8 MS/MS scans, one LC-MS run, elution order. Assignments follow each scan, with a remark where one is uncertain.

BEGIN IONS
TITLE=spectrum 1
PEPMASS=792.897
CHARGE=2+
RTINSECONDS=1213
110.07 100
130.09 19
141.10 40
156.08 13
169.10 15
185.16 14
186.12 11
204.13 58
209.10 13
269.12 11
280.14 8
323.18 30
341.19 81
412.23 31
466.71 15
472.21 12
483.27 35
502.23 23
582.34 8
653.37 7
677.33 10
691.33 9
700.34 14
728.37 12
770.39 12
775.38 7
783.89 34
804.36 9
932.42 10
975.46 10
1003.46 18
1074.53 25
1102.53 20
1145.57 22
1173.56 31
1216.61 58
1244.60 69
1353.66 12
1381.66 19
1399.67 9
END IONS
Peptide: no peptide assigned

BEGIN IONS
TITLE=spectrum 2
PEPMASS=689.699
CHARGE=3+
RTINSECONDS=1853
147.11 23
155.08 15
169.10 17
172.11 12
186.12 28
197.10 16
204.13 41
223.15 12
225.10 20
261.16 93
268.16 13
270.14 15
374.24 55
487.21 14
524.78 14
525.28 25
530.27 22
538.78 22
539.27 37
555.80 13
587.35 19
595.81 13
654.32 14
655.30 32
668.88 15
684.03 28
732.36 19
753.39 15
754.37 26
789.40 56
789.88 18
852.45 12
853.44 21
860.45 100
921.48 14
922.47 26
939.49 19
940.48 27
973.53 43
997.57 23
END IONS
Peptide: [+57.0215]-QATKGEVVSHIASDNVLGGK
How sure: less likely, 20%
Other possibilities: QATK[+57.0215]GEVVSHIASDNVLGGK (less likely, 15%); something else (more likely than not, 65%)
The fragments leave the site open.
Matched peaks for the leading candidate:
147.11: y1
186.12: y2-H2O
197.10: SH-CO internal
204.13: y2
225.10: SH internal
261.16: y3
374.24: y4
525.28: b5-H2O
538.78: b10-H2O^2+
539.27: b10-NH3^2+
555.80: y11^2+
587.35: y6
595.81: b11-NH3^2+
654.32: b6-H2O
655.30: b6-NH3
684.03: parent-NH3^3+
732.36: b14-NH3^2+
753.39: b7-H2O
754.37: b7-NH3
852.45: b8-H2O
853.44: b8-NH3
860.45: y9
939.49: b9-H2O
940.48: b9-NH3
973.53: y10

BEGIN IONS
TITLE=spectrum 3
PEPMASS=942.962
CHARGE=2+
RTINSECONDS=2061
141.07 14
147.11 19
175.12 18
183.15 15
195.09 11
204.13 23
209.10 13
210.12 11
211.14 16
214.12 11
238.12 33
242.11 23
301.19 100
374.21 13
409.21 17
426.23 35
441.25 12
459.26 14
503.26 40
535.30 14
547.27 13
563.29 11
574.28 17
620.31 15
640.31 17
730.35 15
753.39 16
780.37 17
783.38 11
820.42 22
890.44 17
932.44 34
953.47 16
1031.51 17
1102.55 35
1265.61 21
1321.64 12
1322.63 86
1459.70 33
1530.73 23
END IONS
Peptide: [+57.0215]-SPIAHGYAVSINDEQAR
How sure: more likely than not, 70%
Other possibilities: something else (less likely, 30%)
Matched peaks:
175.12: y1
183.15: PI-CO internal
195.09: HG internal
209.10: AH internal
211.14: PI internal
214.12: a2
242.11: b2
374.21: y3
426.23: b4
503.26: y4
535.30: a5
563.29: b5
620.31: b6
730.35: y13^2+
783.38: b7
932.44: y8
1031.51: y9
1102.55: y10
1265.61: y11
1322.63: y12
1459.70: y13
1530.73: y14

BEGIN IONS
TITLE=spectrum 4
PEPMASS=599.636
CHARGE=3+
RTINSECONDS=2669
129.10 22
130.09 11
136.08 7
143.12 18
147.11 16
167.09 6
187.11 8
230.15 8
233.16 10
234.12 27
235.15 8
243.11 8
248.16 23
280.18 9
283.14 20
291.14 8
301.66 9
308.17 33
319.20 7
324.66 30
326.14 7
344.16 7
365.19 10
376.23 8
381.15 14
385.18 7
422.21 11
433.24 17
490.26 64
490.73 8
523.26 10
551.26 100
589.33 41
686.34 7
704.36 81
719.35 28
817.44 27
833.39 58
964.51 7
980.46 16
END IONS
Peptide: [+57.0215]-LHGGEPANFLDVGGGATK
How sure: more likely than not, 65%
Other possibilities: LH[+57.0215]GGEPANFLDVGGGATK (less likely, 10%); something else (less likely, 25%)
The fragments leave the site open.
Matched peaks for the leading candidate:
129.10: y1-H2O
130.09: y1-NH3
143.12: a1
147.11: y1
230.15: y2-H2O
243.11: GGGA internal
248.16: y2
280.18: a2
283.14: PAN internal
308.17: b2
319.20: y3
324.66: b6^2+
365.19: b3
381.15: HGGE internal
422.21: b4
433.24: y5
490.26: y6
490.73: b9^2+
523.26: a5
551.26: b5
589.33: y7
686.34: y8-H2O
704.36: y8
719.35: b7
817.44: y9
833.39: b8
964.51: y10
980.46: b9

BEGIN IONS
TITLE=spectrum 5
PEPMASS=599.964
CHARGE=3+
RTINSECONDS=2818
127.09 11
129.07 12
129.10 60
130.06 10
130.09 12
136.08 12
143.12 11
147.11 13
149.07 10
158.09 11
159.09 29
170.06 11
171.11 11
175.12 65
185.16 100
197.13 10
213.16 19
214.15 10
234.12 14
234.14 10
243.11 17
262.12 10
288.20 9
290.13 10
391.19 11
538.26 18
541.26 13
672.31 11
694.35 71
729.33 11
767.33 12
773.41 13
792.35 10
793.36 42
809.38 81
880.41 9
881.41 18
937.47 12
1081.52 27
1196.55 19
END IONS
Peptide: VLGANFDGSKN[+0.9840]GVFTDR
How sure: almost certain, 99%
Other possibilities: nothing close
Matched peaks:
129.07: GA internal
143.12: LG-CO internal
158.09: y1-NH3
171.11: LG internal
175.12: y1
185.16: a2
213.16: b2
234.12: NF-CO internal
243.11: GAN internal
262.12: NF internal
391.19: y3
538.26: y4
541.26: y10^2+
672.31: y12^2+
694.35: y6
729.33: y13^2+
792.35: y7-NH3
793.36: y15^2+
809.38: y7
937.47: y8
1081.52: y10
1196.55: y11

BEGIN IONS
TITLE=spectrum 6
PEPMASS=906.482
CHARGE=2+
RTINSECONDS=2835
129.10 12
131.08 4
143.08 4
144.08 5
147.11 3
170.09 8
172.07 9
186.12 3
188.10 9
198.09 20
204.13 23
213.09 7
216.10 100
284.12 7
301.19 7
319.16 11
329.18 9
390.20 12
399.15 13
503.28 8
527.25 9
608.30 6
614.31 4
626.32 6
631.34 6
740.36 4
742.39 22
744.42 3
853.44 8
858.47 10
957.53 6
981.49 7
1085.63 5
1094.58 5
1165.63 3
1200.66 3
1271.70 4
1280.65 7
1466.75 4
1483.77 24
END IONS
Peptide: [+57.0215]-TGIPDADKVNIQIADGK
How sure: more likely than not, 75%
Other possibilities: something else (less likely, 25%)
Matched peaks:
129.10: y1-H2O
131.08: a1
147.11: y1
186.12: y2-H2O
188.10: a2
198.09: b2-H2O
204.13: y2
213.09: PD internal
216.10: b2
284.12: PDA internal
301.19: a3
319.16: y3
329.18: b3
390.20: y4
399.15: PDAD internal
503.28: y5
527.25: PDADK internal
614.31: y6-NH3
626.32: PDADKV internal
631.34: y6
742.39: y14^2+
744.42: y7
858.47: y8
957.53: y9
1085.63: y10
1200.66: y11
1271.70: y12
1466.75: y14-NH3
1483.77: y14

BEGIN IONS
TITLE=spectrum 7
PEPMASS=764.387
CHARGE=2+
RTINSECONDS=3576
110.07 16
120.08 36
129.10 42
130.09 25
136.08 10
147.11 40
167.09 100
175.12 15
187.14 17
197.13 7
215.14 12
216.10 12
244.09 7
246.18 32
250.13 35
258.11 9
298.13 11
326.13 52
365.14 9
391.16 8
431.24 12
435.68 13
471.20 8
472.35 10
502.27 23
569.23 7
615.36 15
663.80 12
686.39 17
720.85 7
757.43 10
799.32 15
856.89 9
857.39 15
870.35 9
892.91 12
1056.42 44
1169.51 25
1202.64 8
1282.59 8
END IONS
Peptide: H[+57.0215]MGWTEAADLIVK
How sure: about even, 45%
Other possibilities: [+57.0215]-HMGWTEAADLIVK (less likely, 15%); HM[+57.0215]GWTEAADLIVK (less likely, 10%); something else (less likely, 30%)
The fragments leave the site open.
Matched peaks for the leading candidate:
110.07: Imm-H
129.10: y1-H2O
130.09: y1-NH3
147.11: y1
167.09: a1
246.18: y2
258.11: AAD internal
298.13: a2
326.13: b2
365.14: b3-H2O
391.16: b6-H2O^2+
435.68: b7^2+
471.20: b8^2+
472.35: y4
569.23: b4
799.32: b6
870.35: b7
1056.42: b9
1169.51: b10
1202.64: y11
1282.59: b11

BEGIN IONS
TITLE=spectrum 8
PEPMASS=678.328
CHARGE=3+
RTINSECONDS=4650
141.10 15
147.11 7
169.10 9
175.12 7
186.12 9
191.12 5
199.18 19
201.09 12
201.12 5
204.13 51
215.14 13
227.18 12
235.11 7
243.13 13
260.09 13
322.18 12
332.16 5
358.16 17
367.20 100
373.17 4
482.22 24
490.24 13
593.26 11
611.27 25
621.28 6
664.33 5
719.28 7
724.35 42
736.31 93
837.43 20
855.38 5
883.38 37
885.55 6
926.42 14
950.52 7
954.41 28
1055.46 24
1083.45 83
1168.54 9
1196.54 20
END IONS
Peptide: RGFEMDFAELLLEDYK[+57.0215]
How sure: more likely than not, 75%
Other possibilities: something else (less likely, 25%)
Matched peaks:
186.12: y1-H2O
199.18: LL-CO internal
201.09: AE internal
204.13: y1
215.14: EL-CO internal
227.18: LL internal
243.13: EL internal
358.16: LED internal
367.20: y2
482.22: y3
490.24: b4
593.26: y4-H2O
611.27: y4
621.28: b5
719.28: b6-NH3
724.35: y5
736.31: b6
837.43: y6
855.38: a7
883.38: b7
926.42: a8
950.52: y7
954.41: b8
1055.46: a9
1083.45: b9
1168.54: a10
1196.54: b10

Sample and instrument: Sample organism: Escherichia coli. Digest: trypsin. Run on Q Exactive, fragmented with HCD.